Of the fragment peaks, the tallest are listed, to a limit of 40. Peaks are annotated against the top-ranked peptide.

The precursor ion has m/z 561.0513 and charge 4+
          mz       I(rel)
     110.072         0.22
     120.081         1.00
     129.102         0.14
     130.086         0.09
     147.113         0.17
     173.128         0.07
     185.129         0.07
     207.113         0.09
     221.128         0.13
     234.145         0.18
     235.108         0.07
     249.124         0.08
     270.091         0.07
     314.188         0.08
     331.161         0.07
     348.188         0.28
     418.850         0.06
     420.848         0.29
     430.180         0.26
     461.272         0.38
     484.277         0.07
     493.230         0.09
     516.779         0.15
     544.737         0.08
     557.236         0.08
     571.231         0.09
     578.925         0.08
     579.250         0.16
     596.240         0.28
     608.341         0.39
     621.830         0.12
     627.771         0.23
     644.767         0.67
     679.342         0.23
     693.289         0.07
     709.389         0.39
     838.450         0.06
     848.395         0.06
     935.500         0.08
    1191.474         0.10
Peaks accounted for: 147.113 [y1], 621.830 [y11++], 679.342 [y12++], 185.129 [b2], 484.277 [b5], 129.102 [y1-H2O], 130.086 [y1-NH3]
Best match: LAVEALSSLDGDLSGRYYALK
Est. probability: 90%
Could also be: none close
Modified residues: none; Molecular formula: C100H161N25O33; Calculated mass: 2240.1689 Da; Precursor mass error: +3.2 ppm; Intensity explained: 12%; Bonds covered: 5 of 20; Protein: Creatine kinase B-type (Ckb, Q04447); Position in protein: 157-177; Measured neutral mass: 2240.176 Da
Likely interfering peptide: FSEHFSIHCCPPFTFLNSK, charge 4, m/z 561.01; its peaks: 234.145 [y2], 235.108 [b2], 348.188 [y3], 461.272 [y4], 608.341 [y5], 709.389 [y6], 848.395 [b7], 1191.474 [b10]

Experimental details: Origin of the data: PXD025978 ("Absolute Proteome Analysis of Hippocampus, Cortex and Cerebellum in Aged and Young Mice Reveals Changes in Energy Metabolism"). Sampled organism(s): Mus musculus. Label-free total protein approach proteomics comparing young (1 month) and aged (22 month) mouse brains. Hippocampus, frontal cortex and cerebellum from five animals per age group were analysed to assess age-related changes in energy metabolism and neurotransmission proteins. Recorded for this sample: strain: C57BL/10J; extract: SDS lysate, MED FASP LysC and trypsin digest. Protein cleavage by trypsin. The mass spectrometer used was Q Exactive HF, with HCD as the fragmentation method.